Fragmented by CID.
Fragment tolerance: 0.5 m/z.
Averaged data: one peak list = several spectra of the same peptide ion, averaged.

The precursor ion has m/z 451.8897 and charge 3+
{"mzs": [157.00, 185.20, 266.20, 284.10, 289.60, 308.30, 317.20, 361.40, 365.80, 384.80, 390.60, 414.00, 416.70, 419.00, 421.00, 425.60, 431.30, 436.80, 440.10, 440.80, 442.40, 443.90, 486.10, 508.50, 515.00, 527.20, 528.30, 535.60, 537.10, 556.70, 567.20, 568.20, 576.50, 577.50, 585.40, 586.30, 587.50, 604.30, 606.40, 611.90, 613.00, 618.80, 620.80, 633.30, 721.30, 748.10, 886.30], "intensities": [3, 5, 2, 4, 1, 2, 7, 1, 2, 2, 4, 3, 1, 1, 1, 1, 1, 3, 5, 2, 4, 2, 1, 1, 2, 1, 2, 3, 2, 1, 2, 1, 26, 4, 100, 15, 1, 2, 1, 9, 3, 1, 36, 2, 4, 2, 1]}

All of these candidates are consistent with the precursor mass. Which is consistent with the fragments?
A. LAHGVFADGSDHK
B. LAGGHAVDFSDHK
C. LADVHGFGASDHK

Answer: B
Count the b and y ions that match: 7 for A, 15 for B and 7 for C.

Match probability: 0.99
Identified fragments: 157.00 a2; 185.20 b2; 284.10 y2; 317.20 y5^2+; 390.60 y11^3+; 528.30 y9^2+; 535.60 b11^2+; 576.50 y11-H2O^2+; 585.40 y11^2+; 611.90 y12-H2O^2+; 620.80 y12^2+; 633.30 y5; 721.30 b8